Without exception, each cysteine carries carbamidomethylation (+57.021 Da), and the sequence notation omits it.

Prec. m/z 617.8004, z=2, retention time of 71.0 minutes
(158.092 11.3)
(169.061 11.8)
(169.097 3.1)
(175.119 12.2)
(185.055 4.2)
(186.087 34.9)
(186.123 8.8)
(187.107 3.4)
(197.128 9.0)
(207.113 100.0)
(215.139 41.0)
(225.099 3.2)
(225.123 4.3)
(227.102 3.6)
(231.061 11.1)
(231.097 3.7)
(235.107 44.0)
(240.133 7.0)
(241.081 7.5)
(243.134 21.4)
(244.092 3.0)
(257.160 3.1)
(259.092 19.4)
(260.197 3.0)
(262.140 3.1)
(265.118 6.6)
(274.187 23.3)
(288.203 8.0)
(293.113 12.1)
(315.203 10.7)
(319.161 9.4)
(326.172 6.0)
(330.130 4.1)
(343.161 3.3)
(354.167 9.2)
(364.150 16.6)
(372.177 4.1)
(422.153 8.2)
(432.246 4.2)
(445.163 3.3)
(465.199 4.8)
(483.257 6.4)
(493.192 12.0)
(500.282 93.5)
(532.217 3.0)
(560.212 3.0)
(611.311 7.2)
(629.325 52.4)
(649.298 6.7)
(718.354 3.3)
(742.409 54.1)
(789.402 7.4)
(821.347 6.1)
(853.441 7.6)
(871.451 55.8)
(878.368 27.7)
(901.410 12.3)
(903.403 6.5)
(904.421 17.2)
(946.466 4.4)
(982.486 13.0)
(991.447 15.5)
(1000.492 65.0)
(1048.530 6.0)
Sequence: AYEEIEPEVR (99%)
Elemental formula: C54H83N13O20
Monoisotopic mass: 1233.5877 Da
Error: -1.2 ppm
Backbone bonds with an ion: 7 of 9
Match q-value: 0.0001
Protein: Histidinol dehydrogenase (hisD, O66976)
Residues: 77-86
Organism: Aquifex aeolicus
Precursor neutral mass: 1233.586 Da
Peak assignments: {"175.119": "y1+", "274.187": "y2+", "500.282": "y4+", "629.325": "y5+", "742.409": "y6+", "871.451": "y7+", "1000.492": "y8+", "235.107": "b2+", "364.150": "b3+", "493.192": "b4+", "158.092": "y1-NH3+", "257.160": "y2-NH3+", "483.257": "y4-NH3+", "611.311": "y5-H2O+", "853.441": "y7-H2O+", "982.486": "y8-H2O+", "207.113": "a2+", "465.199": "a4+", "215.139": "int(EI-CO)", "225.123": "int(EI-H2O)", "227.102": "int(EP)", "231.097": "int(EE-CO)", "241.081": "int(EE-H2O)", "243.134": "int(EI)", "259.092": "int(EE)", "265.118": "int(YE-CO)", "293.113": "int(YE)", "326.172": "int(PEV)", "354.167": "int(EEI-H2O)", "372.177": "int(EEI)", "422.153": "int(YEE)"}

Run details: Derived from Aquifex aeolicus. Proteolytic enzyme: trypsin. The mass spectrometer used was Q Exactive, with HCD as the fragmentation method.